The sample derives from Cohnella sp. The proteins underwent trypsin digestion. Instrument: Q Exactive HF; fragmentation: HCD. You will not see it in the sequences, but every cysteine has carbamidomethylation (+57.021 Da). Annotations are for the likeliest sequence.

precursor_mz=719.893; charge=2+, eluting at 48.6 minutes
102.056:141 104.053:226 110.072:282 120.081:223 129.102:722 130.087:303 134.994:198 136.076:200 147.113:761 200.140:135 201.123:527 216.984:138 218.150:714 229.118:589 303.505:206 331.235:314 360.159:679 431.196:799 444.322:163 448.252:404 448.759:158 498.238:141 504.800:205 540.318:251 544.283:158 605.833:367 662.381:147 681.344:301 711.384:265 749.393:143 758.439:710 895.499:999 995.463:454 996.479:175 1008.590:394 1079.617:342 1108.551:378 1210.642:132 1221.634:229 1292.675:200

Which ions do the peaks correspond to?
147.113 (y1), 218.150 (y2), 331.235 (y3), 444.322 (y4), 758.439 (y7), 895.499 (y8), 448.252 (y8++), 1008.590 (y9), 504.800 (y9++), 1079.617 (y10), 540.318 (y10++), 1210.642 (y11), 605.833 (y11++), 662.381 (y12++), 229.118 (b2), 360.159 (b3), 431.196 (b4), 544.283 (b5), 681.344 (b6), 995.463 (b9), 498.238 (b9++), 1108.551 (b10), 1221.634 (b11), 1292.675 (b12), 129.102 (y1-H2O), 130.087 (y1-NH3), 200.140 (y2-H2O), 201.123 (a2), 711.384 (parent-NH3++), 102.056 (immonium E), 104.053 (immonium M), 110.072 (immonium H)

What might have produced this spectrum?
DLMALHGQEILAK
How sure: 99%
Other contenders: none close

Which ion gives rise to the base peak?
Peak at m/z 895.499, assigned y8: the last 8 residues (HGQEILAK), charge 1+.

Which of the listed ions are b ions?
b2, b3, b4, b5, b6, b9, b10, b11 and b12.

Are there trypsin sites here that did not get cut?
No missed cleavages.

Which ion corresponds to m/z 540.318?
mz=540.318; ion=y10++; description=the last 10 residues (ALHGQEILAK), charge 2+